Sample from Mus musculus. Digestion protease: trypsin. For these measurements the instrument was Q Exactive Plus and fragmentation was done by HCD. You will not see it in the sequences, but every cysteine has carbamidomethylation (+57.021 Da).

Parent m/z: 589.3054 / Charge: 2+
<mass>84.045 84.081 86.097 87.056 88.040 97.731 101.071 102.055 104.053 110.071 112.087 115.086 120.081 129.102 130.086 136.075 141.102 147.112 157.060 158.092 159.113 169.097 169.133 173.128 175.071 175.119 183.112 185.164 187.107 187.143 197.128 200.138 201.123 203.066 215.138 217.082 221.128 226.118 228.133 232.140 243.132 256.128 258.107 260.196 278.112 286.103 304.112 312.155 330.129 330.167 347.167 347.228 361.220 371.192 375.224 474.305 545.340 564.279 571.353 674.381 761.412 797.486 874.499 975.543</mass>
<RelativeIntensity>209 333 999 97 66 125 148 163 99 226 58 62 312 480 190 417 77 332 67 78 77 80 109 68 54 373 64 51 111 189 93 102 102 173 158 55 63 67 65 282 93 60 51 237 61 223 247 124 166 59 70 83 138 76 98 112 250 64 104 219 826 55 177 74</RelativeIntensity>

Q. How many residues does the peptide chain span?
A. A total of 11 residues.

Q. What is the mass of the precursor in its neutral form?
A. From (m/z − 1.00728) × 2 we get 1176.596 Da.

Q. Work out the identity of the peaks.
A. 84.045: imm(E-18); 86.097: imm(L/I); 88.040: imm(D); 102.055: imm(E); 112.087: imm(R-17); 158.092: y1-17; 175.071: a2; 175.119: y1; 203.066: b2; 286.103: b3-18; 304.112: b3; 312.155: DTL-18 internal; 330.167: DTL internal; 361.220: y3; 474.305: y4; 545.340: y5; 674.381: y6; 761.412: y7; 874.499: y8; 975.543: y9

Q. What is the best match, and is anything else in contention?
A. {"SDTLSEAISVR": 0.99}